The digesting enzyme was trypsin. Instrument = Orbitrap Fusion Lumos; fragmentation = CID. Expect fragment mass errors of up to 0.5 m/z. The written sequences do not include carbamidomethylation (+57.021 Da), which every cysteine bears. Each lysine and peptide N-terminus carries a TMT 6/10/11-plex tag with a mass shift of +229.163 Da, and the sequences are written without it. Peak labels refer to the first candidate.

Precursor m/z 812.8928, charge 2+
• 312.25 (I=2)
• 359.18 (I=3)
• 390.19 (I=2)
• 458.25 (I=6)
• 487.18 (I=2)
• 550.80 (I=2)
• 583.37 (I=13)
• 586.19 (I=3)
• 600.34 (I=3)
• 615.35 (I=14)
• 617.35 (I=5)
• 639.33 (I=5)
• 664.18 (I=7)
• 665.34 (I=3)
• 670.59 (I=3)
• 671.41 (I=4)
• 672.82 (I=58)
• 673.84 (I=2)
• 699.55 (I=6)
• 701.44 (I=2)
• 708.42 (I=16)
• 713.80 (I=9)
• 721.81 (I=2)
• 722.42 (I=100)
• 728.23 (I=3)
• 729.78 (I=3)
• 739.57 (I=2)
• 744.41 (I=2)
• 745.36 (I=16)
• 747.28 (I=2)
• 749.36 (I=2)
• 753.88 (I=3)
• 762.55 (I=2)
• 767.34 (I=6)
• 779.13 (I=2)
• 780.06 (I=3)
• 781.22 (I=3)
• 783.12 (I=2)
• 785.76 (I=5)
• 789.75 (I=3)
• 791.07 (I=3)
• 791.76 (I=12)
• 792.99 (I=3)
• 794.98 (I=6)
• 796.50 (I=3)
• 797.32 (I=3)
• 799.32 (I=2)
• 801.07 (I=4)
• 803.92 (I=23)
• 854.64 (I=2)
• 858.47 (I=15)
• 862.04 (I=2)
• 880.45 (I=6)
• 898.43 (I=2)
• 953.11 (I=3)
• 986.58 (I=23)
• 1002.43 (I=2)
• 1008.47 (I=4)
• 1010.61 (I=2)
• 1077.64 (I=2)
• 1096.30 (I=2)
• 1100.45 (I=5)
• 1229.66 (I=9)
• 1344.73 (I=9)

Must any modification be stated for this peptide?
No modifications to list.

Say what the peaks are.
639.33 y5
767.34 y6 +Q
880.45 y7 +L
1008.47 y8 +Q
390.19 b1 +C
617.35 b4 +GGL
745.36 b5 +Q
858.47 b6 +L
986.58 b7 +Q
1229.66 b9 +NE
1344.73 b10 +D
749.36 y6-H2O
600.34 b4-NH3
803.92 prec-H2O²⁺

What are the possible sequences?
1. CGGLQLQNEDVY | confident